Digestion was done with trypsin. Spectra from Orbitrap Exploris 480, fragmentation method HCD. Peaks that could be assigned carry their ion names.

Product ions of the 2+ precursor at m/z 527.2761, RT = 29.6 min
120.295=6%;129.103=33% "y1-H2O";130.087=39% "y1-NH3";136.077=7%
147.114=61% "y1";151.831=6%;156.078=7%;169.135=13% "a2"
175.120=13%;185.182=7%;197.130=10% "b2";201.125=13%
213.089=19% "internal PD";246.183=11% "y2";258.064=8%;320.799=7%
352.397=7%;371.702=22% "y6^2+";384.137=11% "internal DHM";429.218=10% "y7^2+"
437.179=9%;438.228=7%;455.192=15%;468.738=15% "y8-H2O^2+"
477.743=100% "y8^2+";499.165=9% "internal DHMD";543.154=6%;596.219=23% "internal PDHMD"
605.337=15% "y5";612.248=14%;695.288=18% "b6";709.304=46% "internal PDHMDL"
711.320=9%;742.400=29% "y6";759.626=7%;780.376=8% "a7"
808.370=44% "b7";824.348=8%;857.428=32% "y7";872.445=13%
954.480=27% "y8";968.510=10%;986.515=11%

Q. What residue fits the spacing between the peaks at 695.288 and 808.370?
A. The gap comes to 113.082. The residue that fits is leucine or isoleucine (L/I), residue mass 113.084.

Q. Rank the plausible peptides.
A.
* VPDHMDLVK	0.90